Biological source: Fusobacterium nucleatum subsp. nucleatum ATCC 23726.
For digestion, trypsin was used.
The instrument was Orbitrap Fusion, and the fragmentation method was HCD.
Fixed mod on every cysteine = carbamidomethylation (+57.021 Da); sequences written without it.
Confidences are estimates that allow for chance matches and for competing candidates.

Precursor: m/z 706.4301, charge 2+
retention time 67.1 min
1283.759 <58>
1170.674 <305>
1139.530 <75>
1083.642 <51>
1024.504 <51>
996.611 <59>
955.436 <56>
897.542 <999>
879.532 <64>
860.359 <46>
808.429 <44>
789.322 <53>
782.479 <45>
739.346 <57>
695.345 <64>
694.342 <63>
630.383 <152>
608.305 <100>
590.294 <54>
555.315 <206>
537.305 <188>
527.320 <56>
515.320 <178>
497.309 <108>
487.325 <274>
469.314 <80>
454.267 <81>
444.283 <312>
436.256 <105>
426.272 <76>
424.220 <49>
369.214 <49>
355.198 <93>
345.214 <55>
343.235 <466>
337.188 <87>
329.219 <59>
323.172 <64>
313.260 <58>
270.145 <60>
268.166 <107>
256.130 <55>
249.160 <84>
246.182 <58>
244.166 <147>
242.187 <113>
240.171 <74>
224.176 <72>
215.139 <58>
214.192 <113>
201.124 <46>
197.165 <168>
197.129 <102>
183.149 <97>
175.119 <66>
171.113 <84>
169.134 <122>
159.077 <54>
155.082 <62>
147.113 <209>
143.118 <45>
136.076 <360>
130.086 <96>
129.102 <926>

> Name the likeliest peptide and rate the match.
KISSVPGISVTPVK
Probability: 99%

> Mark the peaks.
| m/z | ion |
|---|---|
| 147.11 | y1 |
| 246.18 | y2 |
| 343.24 | y3 |
| 444.28 | y4 |
| 630.38 | y6 |
| 897.54 | y9 |
| 996.61 | y10 |
| 1083.64 | y11 |
| 1170.67 | y12 |
| 1283.76 | y13 |
| 242.19 | b2 |
| 329.22 | b3 |
| 515.32 | b5 |
| 782.48 | b8 |
| 129.10 | y1-H2O |
| 130.09 | y1-NH3 |
| 426.27 | y4-H2O |
| 879.53 | y9-H2O |
| 224.18 | b2-H2O |
| 497.31 | b5-H2O |
| 214.19 | a2 |
| 487.33 | a5 |
| 143.12 | GI-CO internal |
| 155.08 | PG internal |
| 169.13 | VP-CO internal |
| 171.11 | GI internal |
| 197.13 | VP internal |
| 201.12 | IS internal |
| 268.17 | PGI internal |
| 355.20 | PGIS internal |
| 454.27 | PGISV internal |
| 555.32 | PGISVT internal |

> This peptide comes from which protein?
OmpA family protein (HMPREF0397_0908, D5RCH3), residues 83 to 96.

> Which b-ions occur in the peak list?
b2, b3, b5 and b8.